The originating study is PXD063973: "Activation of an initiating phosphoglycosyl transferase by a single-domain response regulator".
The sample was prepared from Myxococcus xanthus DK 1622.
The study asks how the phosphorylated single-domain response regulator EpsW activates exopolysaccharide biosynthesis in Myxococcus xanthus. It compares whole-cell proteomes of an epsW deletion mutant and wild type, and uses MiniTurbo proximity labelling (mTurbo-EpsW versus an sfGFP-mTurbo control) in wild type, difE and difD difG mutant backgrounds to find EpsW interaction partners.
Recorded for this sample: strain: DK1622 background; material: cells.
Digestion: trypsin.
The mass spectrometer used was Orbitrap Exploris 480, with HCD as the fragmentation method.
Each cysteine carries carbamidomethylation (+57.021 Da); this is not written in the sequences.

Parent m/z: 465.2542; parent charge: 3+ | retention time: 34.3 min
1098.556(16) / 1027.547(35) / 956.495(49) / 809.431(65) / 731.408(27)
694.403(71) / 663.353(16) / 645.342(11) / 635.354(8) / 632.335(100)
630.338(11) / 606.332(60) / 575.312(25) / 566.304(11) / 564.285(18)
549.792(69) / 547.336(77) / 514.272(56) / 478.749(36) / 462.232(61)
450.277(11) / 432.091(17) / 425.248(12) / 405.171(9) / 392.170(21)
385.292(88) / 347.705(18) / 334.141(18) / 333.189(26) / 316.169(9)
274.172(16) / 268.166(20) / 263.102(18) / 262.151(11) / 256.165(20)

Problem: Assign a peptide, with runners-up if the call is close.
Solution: {"FTFPAVVGLEASR": 0.99}

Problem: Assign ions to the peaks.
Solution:
632.34,y(6)
462.23,y(4)
731.41,y(7)
333.19,y(3)
575.31,y(5)
268.17,int. PAV
256.17,int. VVG
564.29,b(5)
663.35,b(6)
262.15,y(2)
645.34,b(6)-H2O
316.17,int. FPA
635.35,a(6)

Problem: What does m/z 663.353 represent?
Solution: The signal at m/z 663.353 is annotated b(6): the first 6 residues (FTFPAV), charge 1+.

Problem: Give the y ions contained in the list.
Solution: y2, y3, y4, y5, y6 and y7.

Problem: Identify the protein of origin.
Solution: Geranylgeranyl diphosphate synthase (crtE, Q1D3G3), residues 249 to 261.

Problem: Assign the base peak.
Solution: m/z 632.335 is due to y(6), that is, the last 6 residues (GLEASR), charge 1+.